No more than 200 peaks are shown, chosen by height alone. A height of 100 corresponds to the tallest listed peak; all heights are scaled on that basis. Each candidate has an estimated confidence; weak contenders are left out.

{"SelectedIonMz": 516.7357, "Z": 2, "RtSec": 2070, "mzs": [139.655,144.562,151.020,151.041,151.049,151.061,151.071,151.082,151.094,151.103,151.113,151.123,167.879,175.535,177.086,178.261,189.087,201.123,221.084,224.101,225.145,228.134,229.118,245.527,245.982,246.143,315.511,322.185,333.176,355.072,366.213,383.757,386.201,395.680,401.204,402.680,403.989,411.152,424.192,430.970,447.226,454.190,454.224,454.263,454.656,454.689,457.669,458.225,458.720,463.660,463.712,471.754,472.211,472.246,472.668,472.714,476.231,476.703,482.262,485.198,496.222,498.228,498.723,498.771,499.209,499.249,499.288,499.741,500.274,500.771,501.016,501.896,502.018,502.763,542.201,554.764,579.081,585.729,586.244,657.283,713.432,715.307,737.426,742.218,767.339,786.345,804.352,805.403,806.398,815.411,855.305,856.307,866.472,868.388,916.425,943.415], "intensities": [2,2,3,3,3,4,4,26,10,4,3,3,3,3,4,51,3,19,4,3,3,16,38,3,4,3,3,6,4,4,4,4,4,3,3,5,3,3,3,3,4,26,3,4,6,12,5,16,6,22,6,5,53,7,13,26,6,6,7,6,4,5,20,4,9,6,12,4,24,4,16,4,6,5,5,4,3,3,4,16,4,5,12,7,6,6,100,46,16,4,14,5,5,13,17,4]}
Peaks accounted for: {"201.12": "a2", "229.12": "b2", "402.68": "y7 2+", "447.23": "b4", "472.21": "b8 2+", "472.71": "b8 2+ iso1", "485.20": "y4", "586.24": "y5", "657.28": "y6", "786.35": "y7-H2O", "804.35": "y7", "943.42": "b8"}
Peptide: VEFATHEEA - 0.99
Modified residues: none
Precursor error: +0.8 ppm
Explained intensity: 30%
Backbone bonds with an ion: 5 of 8
From protein: Heterogeneous nuclear ribonucleoprotein F (HNRNPF, P52597)
Location: 333-341
Protein's organism: Homo sapiens
Precursor neutral mass: 1031.457 Da

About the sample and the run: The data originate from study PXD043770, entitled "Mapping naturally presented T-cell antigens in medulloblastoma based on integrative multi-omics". Organism of origin: Homo sapiens. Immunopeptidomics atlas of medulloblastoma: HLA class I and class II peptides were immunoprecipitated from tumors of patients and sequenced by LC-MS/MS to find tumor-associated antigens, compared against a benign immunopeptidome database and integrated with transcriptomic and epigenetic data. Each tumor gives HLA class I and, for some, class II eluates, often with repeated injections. Sample conditions: material: brain tumor tissue; clinical group: medulloblastoma; extract: HLA class I immunoprecipitation (W6/32). Was there a digestion step? No, the peptides were measured without protease treatment. How were the spectra acquired? On Orbitrap Fusion Lumos, using CID.